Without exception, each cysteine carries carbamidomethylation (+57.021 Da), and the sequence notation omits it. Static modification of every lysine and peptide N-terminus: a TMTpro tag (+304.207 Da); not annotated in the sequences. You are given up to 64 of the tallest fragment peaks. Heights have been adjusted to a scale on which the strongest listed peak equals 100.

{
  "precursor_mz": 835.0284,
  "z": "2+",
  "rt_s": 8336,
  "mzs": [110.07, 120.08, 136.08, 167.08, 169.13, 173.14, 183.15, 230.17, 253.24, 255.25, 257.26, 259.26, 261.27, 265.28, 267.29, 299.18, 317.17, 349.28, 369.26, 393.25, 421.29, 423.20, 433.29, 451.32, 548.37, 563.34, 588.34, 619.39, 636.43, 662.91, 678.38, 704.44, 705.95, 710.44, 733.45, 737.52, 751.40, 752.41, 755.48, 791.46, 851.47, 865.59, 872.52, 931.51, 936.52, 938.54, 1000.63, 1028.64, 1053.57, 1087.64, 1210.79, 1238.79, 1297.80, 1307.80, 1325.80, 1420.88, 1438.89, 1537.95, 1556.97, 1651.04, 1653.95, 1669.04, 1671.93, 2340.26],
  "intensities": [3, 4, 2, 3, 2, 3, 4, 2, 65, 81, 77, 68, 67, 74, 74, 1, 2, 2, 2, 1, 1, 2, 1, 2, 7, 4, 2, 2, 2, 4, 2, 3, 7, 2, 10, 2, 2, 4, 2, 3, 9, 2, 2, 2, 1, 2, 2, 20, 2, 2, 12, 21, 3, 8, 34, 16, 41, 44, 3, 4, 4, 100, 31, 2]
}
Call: KQYPISLVL [99%]
Modified residues: only the fixed ones
Calculated mass: 1668.0471 Da
Share of listed intensity explained: 32%
Bond coverage: 8 of 8
Observed mass: 1668.042 Da
Peptide ends: one end was not made by the enzyme
Order not shown by the fragments: none
Labelled peaks: 136.08 imm(Y) | 563.34 b4^2 | 737.52 b1 | 865.59 b2 | 1000.63 a3 | 1028.64 b3 | 1210.79 a5 | 1238.79 b5 | 1297.80 a6 | 1307.80 b6-H2O | 1325.80 b6 | 1420.88 b7-H2O | 1438.89 b7 | 1537.95 b8 | 1669.04 prec

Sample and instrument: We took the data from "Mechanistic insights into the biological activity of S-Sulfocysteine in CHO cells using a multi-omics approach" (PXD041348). Sample organism: Cricetulus griseus. Experimental condition: run type: fraction series; strain: CHO-K1 GS; material: cells; extract: tryptic peptides, high pH reversed-phase fraction; fraction: fraction 4. Protein digestion was performed with trypsin. Data were collected on timsTOF Pro.